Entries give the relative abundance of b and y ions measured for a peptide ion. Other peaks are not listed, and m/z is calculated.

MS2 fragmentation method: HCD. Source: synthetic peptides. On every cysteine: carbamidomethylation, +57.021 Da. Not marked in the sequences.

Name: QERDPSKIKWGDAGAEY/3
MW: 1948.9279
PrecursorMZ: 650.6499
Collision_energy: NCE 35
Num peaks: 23
182.081 100 y1+
258.108 5 b2+
265.122 2 b4++
311.124 4 y2+
414.210 8 b3+
421.212 2 b7++
477.754 4 b8++
529.237 75 b4+
541.801 4 b9++
634.841 3 b10++
663.352 5 b11++
711.357 2 y13++
713.321 15 b6+
720.865 8 b12++
756.384 8 b13++
784.894 20 b14++
820.413 28 b15++
841.416 17 b7+
884.934 13 b16++
954.500 16 b8+
996.442 2 y9+
1082.595 7 b9+
1109.526 2 y10+

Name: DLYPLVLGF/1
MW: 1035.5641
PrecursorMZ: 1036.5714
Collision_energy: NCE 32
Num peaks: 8
166.086 23 y1+
229.118 58 b2+
336.192 29 y3+
392.182 100 b3+
489.234 87 b4+
602.318 44 b5+
645.397 73 y6+
701.387 52 b6+

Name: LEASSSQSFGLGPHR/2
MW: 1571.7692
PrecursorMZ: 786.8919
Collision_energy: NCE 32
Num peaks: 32
175.119 28 y1+
243.134 100 b2+
312.178 4 y2+
314.171 30 b3+
401.203 9 b4+
409.231 26 y3+
435.733 2 y8++
466.252 70 y4+
488.235 3 b5+
499.762 2 y9++
543.278 8 y10++
575.267 2 b6+
579.336 15 y5+
586.794 10 y11++
630.310 18 y12++
636.358 65 y6+
665.829 29 y13++
703.326 3 b7+
730.350 10 y14++
783.426 49 y7+
790.358 2 b8+
870.458 89 y8+
937.426 1 b9+
994.448 2 b10+
998.517 44 y9+
1085.549 64 y10+
1107.532 1 b11+
1172.581 59 y11+
1259.613 56 y12+
1330.650 56 y13+
1398.665 3 b14+
1459.692 7 y14+

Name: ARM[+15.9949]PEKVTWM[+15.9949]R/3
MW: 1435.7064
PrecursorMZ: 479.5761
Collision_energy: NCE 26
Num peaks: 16
175.119 7 y1+
228.146 5 b2+
301.142 6 b5++
305.144 5 y4++
354.679 6 y5++
365.189 10 b6++
375.181 10 b3+
414.723 53 b7++
418.726 9 y6++
465.247 10 b8++
508.234 25 y3+
601.276 47 b5+
609.281 100 y4+
708.350 41 y5+
729.371 29 b6+
836.445 7 y6+

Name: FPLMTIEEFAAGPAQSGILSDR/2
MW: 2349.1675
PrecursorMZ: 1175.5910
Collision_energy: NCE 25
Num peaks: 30
175.119 7 y1+
245.128 5 b2+
290.146 4 y2+
358.213 7 b3+
377.178 16 y3+
489.253 5 b4+
490.262 19 y4+
590.301 7 b5+
660.367 10 y6+
703.385 11 b6+
747.400 14 y7+
832.427 12 b7+
875.458 6 y8+
946.495 3 y9+
961.470 25 b8+
1043.548 47 y10+
1100.569 100 y11+
1108.538 16 b9+
1171.607 50 y12+
1179.575 24 b10+
1242.644 32 y13+
1250.613 26 b11+
1307.634 14 b12+
1389.712 22 y14+
1518.755 13 y15+
1603.782 6 b15+
1647.797 21 y16+
1760.881 5 y17+
1861.929 12 y18+
1974.004 3 b19+

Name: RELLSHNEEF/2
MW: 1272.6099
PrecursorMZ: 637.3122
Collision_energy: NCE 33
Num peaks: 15
166.086 12 y1+
286.151 3 b2+
295.129 3 y2+
368.709 41 b6++
399.235 7 b3+
425.730 94 b7++
490.251 100 b8++
512.319 24 b4+
554.773 71 b9++
599.351 44 b5+
675.273 5 y5+
736.410 42 b6+
762.305 3 y6+
850.453 10 b7+
979.496 7 b8+

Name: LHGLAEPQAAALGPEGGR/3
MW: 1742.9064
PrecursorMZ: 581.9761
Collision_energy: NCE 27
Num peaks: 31
175.119 4 y1+
251.150 4 b2+
258.132 11 y5++
286.643 5 y6++
289.162 4 y3+
343.185 6 y7++
359.698 3 b7++
378.704 4 y8++
418.204 3 y4+
423.727 23 b8++
459.246 61 b9++
492.293 3 b5+
494.764 63 b10++
515.257 47 y5+
530.283 48 b11++
562.296 8 y12++
572.279 100 y6+
586.825 5 b12++
615.336 5 b13++
621.336 29 b6+
685.363 41 y7+
718.388 3 b7+
728.383 3 b15++
756.400 25 y8+
815.918 3 y17++
827.437 14 y9+
846.447 8 b8+
898.474 8 y10+
917.484 8 b9+
988.521 5 b10+
1059.558 16 b11+

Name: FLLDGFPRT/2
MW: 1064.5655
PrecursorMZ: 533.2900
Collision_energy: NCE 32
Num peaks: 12
261.160 42 b2+
276.167 1 y2+
373.219 13 y3+
403.214 1 y7++
459.756 1 y8++
489.271 1 b4+
520.288 5 y4+
546.292 1 b5+
577.309 60 y5+
692.336 61 y6+
805.420 100 y7+
918.504 9 y8+

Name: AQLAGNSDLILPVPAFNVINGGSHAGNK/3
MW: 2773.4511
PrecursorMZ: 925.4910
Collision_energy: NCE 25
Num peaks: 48
147.113 2 y1+
200.103 78 b2+
261.156 2 y2+
313.187 61 b3+
318.177 5 y3+
384.224 28 b4+
389.214 5 y4+
421.199 2 y9++
441.246 8 b5+
477.741 4 y10++
526.273 3 y5+
527.275 3 y11++
555.289 11 b6+
584.297 2 y12++
613.305 2 y6+
642.321 8 b7+
657.831 5 y13++
670.327 3 y7+
727.348 10 y8+
741.876 90 y15++
757.348 8 b8+
791.410 4 y16++
839.937 100 y17++
841.391 18 y9+
870.432 16 b9+
896.479 90 y18++
953.021 32 y19++
954.475 23 y10+
983.516 23 b10+
1009.563 15 y20++
1053.544 5 y11+
1067.076 14 y21++
1096.600 17 b11+
1110.592 19 y22++
1167.587 15 y12+
1167.614 15 y23++
1193.629 2 b24++
1193.652 2 b12+
1196.124 28 y24++
1231.643 24 y25++
1288.185 11 y26++
1292.721 8 b13+
1314.655 4 y13+
1314.680 4 b27++
1385.692 1 y14+
1482.745 25 y15+
1678.866 18 y17+
1791.950 2 y18+

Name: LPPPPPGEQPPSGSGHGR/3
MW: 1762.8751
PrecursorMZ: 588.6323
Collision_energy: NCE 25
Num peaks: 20
211.144 15 b2+
308.197 3 b3+
369.199 1 y3+
377.683 2 y8++
405.250 2 b4+
426.210 60 y9++
502.302 2 b5+
513.253 1 y5+
570.274 3 y6+
656.377 2 b7+
657.306 4 y7+
680.324 13 y14++
728.850 19 y15++
754.359 15 y8+
777.376 100 y16++
785.419 5 b8+
825.903 1 y17++
851.412 14 y9+
913.478 19 b9+
1359.640 1 y14+

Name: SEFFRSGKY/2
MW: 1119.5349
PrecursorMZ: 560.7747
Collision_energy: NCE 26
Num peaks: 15
182.081 26 y1+
217.082 91 b2+
310.176 11 y2+
364.150 17 b3+
452.737 69 y7++
454.230 8 y4+
470.238 24 b8++
517.259 14 y8++
610.331 13 y5+
667.320 15 b5+
754.352 5 b6+
757.399 37 y6+
811.373 18 b7+
904.468 100 y7+
939.468 36 b8+

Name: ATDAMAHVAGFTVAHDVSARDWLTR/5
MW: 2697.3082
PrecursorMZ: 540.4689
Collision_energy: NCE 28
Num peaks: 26
173.092 94 b2+
175.119 15 y1+
288.119 21 b3+
452.565 49 y11+++
476.244 34 y12+++
502.767 5 y8++
509.267 23 y13+++
542.950 26 y14+++
552.301 35 y9++
575.330 12 y4+
591.973 8 y15+++
609.815 53 y10++
610.980 33 y16+++
634.659 89 y17+++
667.682 40 y18+++
678.344 95 y11++
713.368 58 y19+++
713.863 100 y12++
737.047 37 y20+++
763.397 35 y13++
780.727 12 y21+++
804.406 13 y22+++
813.921 21 y14++
915.966 9 y16++
951.484 21 y17++
1001.019 10 y18++

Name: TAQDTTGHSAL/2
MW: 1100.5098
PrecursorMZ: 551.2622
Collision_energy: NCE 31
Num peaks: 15
132.102 22 y1+
173.092 74 b2+
203.139 7 y2+
290.171 6 y3+
301.151 13 b3+
416.178 15 b4+
427.230 25 y4+
465.220 14 y9++
484.251 23 y5+
585.299 27 y6+
686.347 54 y7+
801.374 100 y8+
929.432 49 y9+
970.422 7 b10+
1000.469 15 y10+

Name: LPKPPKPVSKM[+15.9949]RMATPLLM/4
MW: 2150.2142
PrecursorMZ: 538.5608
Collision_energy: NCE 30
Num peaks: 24
150.058 100 y1+
211.144 11 b2+
263.142 22 y2+
331.223 2 b6++
339.239 11 b3+
379.750 1 b7++
429.284 2 b8++
432.228 2 y11+++
436.292 1 b4+
473.279 1 y4+
502.960 1 b13+++
526.639 1 b14+++
536.847 1 b10++
540.300 2 y14+++
560.321 22 b15+++
592.672 38 b16+++
630.367 47 b17+++
661.440 2 b6+
668.062 10 b18+++
697.372 3 y12++
809.946 1 y14++
839.978 11 b15++
888.505 6 b16++
945.047 23 b17++